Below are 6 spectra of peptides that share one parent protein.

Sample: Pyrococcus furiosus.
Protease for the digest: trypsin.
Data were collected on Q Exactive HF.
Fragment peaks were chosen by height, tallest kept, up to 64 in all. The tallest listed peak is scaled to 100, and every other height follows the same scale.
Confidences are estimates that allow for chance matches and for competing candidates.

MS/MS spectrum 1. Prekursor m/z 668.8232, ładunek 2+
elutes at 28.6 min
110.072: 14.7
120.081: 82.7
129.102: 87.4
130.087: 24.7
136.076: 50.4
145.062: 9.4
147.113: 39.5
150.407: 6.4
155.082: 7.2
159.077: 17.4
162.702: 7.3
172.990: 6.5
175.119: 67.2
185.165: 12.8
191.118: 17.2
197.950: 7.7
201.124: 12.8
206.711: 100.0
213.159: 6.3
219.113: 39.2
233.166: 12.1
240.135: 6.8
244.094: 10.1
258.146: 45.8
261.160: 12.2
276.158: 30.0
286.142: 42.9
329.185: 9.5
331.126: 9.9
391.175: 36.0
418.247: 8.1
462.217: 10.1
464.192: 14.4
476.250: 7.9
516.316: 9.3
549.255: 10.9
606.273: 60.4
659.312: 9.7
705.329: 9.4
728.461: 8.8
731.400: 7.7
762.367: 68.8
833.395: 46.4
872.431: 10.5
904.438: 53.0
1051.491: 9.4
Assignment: GDIFAAGVGSADEK [near certain, 99%]
Annotated peaks: 129.102 y1-H2O; 120.081 imm(F); 762.367 y8; 606.273 y6; 904.438 y10; 833.395 y9; 258.146 a3; 286.142 b3; 147.113 y1; 219.113 internal-FA; 391.175 y3; 276.158 y2; 130.087 y1-NH3; 159.077 internal-SA; 191.118 internal-FA-CO; 261.160 internal-IF; 233.166 internal-IF-CO; 549.255 y5; 462.217 y4; 331.126 internal-GSAD; 705.329 y7; 1051.491 y11; 145.062 a2

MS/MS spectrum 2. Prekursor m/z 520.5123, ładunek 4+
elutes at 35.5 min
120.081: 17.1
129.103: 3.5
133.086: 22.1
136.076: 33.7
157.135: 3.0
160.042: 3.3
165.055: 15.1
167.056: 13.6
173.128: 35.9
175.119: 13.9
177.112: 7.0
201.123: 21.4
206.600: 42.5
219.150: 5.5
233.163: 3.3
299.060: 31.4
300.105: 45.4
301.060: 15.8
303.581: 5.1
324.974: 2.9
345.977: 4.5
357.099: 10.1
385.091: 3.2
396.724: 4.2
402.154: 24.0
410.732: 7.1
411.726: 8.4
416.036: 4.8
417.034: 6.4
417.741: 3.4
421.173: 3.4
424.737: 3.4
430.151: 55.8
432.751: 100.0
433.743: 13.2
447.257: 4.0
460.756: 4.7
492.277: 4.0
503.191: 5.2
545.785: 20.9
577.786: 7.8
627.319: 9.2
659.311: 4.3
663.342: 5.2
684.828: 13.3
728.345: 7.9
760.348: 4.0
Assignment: TVVFISDYSM[Oxidation]TRPEVYR [near certain, 99%]
Annotated peaks: 173.128 a2; 136.076 imm(Y); 201.123 b2; 545.785 y9-CH4SO²⁺; 120.081 imm(F); 175.119 y1; 627.319 y10-CH4SO²⁺; 728.345 y12-CH4SO²⁺; 577.786 y9²⁺; 663.342 y5; 460.756 y7²⁺; 659.311 y10²⁺; 447.257 b4; 760.348 y12²⁺

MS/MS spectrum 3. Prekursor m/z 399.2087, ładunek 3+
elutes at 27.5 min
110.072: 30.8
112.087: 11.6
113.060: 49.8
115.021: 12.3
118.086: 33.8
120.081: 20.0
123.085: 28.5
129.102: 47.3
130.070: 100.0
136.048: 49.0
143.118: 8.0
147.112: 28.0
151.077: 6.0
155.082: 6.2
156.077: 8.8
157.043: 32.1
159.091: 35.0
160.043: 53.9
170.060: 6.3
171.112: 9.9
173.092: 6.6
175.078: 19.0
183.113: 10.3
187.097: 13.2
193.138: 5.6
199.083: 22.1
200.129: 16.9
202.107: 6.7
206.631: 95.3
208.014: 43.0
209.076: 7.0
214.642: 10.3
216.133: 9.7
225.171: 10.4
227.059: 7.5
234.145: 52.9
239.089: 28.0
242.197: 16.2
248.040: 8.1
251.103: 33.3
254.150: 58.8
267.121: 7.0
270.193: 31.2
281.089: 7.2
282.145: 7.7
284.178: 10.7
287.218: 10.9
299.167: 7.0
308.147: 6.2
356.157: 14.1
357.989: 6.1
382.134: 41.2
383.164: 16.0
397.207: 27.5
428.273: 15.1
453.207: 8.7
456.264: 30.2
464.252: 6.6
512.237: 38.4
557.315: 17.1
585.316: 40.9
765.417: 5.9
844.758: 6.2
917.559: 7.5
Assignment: RLWEVDYSK [near certain, 99%]
Annotated peaks: 234.145 y2; 129.102 y1-H2O; 585.316 b4; 512.237 y4; 159.091 imm(W); 270.193 b2; 147.112 y1; 397.207 y3; 242.197 a2; 428.273 a3; 112.087 imm(R-NH3); 216.133 y2-H2O

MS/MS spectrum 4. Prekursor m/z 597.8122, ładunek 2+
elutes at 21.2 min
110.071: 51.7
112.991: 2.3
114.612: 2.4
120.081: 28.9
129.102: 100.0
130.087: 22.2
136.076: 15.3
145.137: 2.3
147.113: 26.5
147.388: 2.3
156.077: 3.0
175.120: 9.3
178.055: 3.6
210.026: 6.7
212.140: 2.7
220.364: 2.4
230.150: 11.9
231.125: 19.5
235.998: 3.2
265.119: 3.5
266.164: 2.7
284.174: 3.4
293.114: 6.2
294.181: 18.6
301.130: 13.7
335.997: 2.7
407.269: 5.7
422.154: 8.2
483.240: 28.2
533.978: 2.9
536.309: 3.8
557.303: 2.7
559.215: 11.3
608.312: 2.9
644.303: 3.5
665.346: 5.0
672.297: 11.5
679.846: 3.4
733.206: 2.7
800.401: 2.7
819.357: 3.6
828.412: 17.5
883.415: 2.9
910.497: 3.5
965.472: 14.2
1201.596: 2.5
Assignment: TKHYEELFK [near certain, 99%]
Annotated peaks: 129.102 y1-H2O; 110.071 imm(H); 120.081 imm(F); 483.240 y7²⁺; 147.113 y1; 130.087 y1-NH3; 294.181 y2; 828.412 y6; 136.076 imm(Y); 965.472 y7; 301.130 internal-HY; 230.150 b2; 559.215 internal-HYEE; 422.154 internal-YEE; 293.114 internal-YE; 407.269 y3; 665.346 y5; 536.309 y4; 265.119 internal-YE-CO; 212.140 b2-H2O

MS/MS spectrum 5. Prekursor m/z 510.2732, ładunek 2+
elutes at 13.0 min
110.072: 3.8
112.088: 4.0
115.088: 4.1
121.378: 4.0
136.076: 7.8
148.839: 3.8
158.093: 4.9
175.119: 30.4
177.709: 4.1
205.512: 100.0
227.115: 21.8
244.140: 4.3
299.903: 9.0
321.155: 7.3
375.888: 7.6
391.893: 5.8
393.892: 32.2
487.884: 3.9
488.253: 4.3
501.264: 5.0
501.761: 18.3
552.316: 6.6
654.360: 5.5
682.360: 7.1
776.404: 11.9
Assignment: SRSHTLYR [near certain, 98%]
Annotated peaks: 175.119 y1; 227.115 b2-NH3; 501.761 p-NH3²⁺; 776.404 y6; 136.076 imm(Y); 321.155 y2-NH3; 682.360 b6; 552.316 y4; 501.264 p-H2O²⁺; 158.093 y1-NH3; 244.140 b2; 112.088 imm(R-NH3); 110.072 imm(H)

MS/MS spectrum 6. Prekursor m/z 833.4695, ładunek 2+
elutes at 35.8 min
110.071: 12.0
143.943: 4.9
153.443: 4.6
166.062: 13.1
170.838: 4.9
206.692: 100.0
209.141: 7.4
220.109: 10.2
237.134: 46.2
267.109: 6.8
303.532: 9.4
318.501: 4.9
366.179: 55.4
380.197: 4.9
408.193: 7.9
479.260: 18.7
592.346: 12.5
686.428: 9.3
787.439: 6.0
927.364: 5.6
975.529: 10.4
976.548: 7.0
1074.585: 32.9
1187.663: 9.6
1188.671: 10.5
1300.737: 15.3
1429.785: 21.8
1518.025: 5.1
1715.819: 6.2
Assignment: VHELIVTSPYGVVPR [near certain, 99%]
Annotated peaks: 366.179 b3; 237.134 b2; 1074.585 y10; 1429.785 y13; 479.260 b4; 1300.737 y12; 592.346 b5; 110.071 imm(H); 1188.671 y11 isotope; 975.529 y9; 1187.663 y11; 209.141 a2; 976.548 b9; 267.109 internal-HE; 787.439 y7

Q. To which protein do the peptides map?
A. PUA domain-containing protein (PF0071, Q8U4L1).

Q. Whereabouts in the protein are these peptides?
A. RLWEVDYSK (73-81), TKHYEELFK (93-101), TVVFISDYSMTRPEVYR (250-266), SRSHTLYR (298-305), VHELIVTSPYGVVPR (319-333), GDIFAAGVGSADEK (512-525).

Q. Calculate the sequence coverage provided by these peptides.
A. Of 570 residues, they cover 72 (13%).